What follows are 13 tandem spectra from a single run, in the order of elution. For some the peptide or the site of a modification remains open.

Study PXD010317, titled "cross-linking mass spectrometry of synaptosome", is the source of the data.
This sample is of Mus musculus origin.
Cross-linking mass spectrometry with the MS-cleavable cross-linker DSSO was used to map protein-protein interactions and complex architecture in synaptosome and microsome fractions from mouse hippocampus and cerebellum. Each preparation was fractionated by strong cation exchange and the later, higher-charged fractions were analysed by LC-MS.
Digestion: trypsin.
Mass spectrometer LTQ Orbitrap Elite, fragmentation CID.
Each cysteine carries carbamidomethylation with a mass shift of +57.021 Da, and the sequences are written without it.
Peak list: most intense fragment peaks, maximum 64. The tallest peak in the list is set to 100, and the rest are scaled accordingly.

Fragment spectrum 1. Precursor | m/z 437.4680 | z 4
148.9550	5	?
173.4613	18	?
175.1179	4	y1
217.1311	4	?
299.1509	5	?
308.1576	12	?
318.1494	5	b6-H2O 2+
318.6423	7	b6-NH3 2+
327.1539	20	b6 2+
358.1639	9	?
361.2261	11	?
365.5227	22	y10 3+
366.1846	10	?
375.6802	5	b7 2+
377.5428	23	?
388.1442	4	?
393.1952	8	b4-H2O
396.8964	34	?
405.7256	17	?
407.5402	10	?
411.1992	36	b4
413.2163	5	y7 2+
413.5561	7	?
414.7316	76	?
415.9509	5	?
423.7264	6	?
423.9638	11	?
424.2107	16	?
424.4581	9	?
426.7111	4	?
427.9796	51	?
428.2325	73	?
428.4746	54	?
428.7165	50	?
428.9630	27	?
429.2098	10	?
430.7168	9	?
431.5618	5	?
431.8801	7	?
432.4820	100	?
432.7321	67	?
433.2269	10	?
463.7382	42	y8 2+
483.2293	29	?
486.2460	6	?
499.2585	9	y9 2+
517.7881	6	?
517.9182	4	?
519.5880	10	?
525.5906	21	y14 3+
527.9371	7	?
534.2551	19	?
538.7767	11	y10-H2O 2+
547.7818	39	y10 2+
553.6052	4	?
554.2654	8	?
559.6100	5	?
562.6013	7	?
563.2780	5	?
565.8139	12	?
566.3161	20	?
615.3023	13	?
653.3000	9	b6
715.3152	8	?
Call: ATTHNQPATVSHPETR
Conf.: 0.90

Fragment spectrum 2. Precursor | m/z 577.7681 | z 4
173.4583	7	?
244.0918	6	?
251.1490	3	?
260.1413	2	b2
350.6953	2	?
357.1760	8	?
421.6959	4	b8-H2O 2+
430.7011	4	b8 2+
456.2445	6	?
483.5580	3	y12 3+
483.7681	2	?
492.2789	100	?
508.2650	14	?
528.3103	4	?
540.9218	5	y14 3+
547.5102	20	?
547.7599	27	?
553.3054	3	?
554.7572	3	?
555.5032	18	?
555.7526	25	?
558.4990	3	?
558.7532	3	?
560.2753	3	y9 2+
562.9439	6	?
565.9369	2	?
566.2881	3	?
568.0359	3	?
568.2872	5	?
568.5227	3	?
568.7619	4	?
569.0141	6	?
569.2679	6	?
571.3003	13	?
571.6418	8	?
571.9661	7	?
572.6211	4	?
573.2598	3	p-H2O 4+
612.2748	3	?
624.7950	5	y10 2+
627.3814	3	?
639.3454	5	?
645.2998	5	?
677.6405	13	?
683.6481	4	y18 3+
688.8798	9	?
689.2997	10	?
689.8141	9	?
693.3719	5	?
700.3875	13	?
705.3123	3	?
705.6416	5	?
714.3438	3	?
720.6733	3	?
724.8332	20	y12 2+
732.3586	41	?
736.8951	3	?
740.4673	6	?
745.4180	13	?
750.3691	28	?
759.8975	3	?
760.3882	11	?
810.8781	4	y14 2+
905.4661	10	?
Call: MKPAMETAAEENTEQSQERK
Conf.: 0.90

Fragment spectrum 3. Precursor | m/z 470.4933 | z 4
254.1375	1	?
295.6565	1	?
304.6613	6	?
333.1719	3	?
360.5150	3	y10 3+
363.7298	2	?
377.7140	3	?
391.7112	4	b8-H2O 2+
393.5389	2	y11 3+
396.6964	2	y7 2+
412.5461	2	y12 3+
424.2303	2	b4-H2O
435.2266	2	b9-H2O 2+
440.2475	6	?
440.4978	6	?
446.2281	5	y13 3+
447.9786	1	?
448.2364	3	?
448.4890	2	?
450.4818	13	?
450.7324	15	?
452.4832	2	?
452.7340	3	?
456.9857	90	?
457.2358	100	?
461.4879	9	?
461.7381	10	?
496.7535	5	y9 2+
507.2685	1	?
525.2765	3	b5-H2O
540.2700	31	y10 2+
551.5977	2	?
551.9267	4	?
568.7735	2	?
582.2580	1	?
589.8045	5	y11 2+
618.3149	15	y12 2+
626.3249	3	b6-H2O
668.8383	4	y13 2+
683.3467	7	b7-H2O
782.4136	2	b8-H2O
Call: EGRVTTGVSSIASEDSRK
Conf.: 0.90

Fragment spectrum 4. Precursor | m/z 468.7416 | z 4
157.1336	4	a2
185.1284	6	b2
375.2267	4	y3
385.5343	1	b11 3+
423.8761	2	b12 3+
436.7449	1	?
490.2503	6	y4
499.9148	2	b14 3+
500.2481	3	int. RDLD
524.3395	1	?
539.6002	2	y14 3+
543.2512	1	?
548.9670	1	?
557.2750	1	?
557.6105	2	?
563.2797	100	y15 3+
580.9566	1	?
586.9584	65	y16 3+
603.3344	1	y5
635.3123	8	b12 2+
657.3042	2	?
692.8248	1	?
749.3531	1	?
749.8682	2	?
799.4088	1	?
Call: LAAERGGRDLDDLDVEK
Conf.: 0.90

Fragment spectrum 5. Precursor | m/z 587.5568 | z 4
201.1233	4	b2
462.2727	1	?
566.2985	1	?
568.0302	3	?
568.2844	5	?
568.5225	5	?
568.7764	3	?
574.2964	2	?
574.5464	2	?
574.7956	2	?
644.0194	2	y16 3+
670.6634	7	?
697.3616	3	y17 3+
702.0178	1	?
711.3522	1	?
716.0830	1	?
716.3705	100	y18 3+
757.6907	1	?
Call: SIGCDRPINYRTEPVETVLK
Conf.: 0.60
Other possibilities: anything else (0.40)

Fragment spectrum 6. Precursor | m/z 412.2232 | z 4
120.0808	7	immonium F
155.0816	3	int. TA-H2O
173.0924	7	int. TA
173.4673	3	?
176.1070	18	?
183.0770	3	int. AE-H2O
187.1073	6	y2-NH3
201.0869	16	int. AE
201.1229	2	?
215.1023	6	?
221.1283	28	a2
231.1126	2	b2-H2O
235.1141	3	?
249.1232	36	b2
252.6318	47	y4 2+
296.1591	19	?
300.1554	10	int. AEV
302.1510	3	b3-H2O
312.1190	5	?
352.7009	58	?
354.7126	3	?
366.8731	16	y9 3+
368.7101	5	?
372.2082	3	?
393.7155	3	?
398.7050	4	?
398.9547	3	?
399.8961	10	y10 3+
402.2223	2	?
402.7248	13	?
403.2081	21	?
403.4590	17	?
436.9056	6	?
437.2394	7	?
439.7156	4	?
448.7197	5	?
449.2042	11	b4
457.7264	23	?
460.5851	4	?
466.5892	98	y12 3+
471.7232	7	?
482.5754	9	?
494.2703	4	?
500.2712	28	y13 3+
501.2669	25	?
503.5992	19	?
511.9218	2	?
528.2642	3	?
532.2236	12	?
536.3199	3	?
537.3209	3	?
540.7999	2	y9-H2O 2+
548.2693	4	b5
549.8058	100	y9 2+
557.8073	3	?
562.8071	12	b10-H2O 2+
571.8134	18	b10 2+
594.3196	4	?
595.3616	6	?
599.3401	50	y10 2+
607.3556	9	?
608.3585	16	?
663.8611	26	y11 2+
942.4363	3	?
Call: FTAEVPIRLDYHGK
Conf.: 0.90

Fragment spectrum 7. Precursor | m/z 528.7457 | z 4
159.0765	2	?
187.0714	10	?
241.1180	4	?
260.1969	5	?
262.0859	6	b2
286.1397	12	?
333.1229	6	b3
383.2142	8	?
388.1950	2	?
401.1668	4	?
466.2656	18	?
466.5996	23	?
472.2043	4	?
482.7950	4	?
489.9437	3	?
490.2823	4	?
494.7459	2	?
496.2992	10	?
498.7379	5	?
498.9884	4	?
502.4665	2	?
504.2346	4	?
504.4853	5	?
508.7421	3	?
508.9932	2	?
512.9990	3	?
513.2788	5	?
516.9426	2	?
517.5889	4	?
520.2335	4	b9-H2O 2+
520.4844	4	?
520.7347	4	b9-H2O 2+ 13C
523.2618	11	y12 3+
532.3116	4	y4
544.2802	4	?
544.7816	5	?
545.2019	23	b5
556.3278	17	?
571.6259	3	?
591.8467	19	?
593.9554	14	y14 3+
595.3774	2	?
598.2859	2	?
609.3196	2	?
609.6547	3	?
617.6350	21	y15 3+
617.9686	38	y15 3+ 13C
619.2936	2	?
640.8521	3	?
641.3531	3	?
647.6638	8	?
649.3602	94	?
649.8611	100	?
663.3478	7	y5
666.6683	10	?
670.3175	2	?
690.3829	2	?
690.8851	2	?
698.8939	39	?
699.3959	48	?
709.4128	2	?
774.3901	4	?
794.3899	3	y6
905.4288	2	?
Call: NM[Oxidation]APDLRQDFNMMEQKK
Conf.: 0.90

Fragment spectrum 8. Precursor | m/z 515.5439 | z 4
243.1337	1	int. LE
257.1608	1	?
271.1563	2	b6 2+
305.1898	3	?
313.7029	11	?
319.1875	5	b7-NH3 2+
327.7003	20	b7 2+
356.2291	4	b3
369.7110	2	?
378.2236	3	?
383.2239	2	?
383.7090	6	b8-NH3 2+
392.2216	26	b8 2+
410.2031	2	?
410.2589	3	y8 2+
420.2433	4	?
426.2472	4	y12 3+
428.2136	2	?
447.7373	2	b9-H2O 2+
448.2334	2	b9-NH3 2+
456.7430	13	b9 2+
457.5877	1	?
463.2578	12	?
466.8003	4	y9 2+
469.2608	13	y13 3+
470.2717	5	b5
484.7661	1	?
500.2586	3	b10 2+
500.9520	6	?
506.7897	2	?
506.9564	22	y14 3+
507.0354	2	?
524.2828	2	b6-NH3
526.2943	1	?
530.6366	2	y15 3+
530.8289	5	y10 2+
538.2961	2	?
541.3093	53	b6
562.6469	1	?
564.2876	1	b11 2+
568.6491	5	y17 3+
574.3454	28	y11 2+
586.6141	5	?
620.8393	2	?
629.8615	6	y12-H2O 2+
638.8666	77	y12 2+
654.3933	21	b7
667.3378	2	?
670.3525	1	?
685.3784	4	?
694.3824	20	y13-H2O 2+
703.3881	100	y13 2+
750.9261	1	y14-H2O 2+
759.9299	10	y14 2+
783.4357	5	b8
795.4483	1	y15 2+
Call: KVQGGALEESQLVAGVAFKK
Conf.: 0.99

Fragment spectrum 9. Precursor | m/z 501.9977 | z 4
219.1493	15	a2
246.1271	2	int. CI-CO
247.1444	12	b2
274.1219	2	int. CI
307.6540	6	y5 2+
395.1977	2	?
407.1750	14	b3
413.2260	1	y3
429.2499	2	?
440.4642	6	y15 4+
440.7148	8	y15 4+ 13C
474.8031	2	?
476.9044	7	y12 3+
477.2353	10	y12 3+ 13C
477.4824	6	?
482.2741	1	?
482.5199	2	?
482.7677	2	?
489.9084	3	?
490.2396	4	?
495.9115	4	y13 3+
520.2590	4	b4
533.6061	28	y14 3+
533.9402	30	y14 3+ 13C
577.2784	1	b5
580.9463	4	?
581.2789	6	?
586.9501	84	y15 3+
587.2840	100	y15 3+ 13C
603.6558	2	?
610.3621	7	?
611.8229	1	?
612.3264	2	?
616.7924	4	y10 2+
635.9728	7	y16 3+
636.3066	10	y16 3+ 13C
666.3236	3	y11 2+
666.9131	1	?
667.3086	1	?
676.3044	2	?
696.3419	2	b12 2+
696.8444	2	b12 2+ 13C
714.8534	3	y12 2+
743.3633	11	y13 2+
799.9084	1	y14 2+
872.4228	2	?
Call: VFCIGPVFRAEDSNTHR
Conf.: 0.99

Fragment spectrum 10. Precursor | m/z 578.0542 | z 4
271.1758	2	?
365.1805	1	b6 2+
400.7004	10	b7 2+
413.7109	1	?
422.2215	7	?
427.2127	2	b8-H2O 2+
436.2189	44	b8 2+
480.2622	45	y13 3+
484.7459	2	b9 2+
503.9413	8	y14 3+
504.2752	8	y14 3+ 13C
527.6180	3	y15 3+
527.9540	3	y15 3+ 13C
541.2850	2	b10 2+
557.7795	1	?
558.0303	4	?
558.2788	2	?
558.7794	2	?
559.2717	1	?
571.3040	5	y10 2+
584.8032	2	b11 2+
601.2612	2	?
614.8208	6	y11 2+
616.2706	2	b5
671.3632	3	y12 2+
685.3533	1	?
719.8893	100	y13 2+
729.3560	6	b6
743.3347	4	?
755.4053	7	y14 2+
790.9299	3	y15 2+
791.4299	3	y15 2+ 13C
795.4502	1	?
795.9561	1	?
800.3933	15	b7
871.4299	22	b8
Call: KDEWGLAAPISPGPLTPM[Oxidation]REK
Conf.: 0.90

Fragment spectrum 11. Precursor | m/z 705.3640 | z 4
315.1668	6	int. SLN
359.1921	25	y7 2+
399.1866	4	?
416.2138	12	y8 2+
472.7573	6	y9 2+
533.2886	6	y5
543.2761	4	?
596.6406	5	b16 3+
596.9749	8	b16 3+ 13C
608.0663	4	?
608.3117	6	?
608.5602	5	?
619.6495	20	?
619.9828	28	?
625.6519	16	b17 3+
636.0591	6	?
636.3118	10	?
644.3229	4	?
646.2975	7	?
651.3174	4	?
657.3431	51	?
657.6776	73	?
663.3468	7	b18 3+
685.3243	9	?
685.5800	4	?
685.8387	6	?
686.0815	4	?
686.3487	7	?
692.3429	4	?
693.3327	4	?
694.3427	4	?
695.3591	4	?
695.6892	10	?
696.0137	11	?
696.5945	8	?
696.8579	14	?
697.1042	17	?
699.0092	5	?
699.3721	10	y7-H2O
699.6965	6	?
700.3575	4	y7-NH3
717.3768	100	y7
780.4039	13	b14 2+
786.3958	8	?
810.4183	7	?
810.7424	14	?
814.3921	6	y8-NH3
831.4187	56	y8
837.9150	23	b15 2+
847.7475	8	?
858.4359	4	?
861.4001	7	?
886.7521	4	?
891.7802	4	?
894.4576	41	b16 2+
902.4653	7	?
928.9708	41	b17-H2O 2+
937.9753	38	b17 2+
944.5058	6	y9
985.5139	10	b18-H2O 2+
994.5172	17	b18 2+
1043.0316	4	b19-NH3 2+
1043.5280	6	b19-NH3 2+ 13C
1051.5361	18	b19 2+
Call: RNMAASTTITVHYLDLSLNPSGEVTK
Conf.: 0.90

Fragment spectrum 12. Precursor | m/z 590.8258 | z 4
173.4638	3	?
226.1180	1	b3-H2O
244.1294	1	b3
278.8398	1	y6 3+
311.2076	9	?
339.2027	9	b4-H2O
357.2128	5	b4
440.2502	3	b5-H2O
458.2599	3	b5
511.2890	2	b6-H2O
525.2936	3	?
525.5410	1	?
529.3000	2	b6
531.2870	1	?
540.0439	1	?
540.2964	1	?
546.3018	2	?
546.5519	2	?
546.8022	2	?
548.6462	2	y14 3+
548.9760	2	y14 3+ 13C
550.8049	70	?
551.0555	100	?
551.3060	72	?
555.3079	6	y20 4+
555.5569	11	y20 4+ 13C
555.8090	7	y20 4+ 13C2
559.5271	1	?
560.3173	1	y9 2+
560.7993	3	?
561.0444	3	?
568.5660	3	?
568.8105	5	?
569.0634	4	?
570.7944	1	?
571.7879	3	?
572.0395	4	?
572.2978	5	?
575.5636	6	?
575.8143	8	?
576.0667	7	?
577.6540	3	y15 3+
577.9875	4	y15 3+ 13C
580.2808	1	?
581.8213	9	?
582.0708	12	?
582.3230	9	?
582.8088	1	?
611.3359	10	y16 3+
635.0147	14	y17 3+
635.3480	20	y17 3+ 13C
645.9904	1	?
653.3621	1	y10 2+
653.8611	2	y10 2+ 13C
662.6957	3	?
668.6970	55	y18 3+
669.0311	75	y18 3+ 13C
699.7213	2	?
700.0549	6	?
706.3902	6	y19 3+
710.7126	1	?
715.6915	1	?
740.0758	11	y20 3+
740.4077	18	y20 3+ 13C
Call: AATITATSPGALWGLDRVTFRR
Conf.: 0.90

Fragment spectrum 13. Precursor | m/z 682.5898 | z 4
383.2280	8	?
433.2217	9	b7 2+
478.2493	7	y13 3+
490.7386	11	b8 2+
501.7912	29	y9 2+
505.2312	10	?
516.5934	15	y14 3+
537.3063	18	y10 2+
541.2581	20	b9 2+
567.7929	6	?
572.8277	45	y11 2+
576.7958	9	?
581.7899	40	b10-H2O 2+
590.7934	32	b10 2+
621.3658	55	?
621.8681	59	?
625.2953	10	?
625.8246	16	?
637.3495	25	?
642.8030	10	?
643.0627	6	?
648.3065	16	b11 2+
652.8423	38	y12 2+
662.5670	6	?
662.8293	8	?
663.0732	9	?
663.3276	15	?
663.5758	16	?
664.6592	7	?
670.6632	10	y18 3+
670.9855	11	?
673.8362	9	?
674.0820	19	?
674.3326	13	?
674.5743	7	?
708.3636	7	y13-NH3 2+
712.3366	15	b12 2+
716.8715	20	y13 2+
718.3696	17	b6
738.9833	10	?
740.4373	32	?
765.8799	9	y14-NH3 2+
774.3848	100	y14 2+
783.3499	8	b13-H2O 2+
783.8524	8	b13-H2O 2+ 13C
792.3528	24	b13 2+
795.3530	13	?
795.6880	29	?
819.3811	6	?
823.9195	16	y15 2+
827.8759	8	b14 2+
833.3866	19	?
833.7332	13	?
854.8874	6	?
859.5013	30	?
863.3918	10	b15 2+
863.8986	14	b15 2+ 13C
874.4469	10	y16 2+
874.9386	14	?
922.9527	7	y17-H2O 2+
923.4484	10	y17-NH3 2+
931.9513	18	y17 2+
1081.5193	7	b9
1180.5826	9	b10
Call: VRPFSMFDTVDQCAAPPSFGTLRK
Conf.: 0.90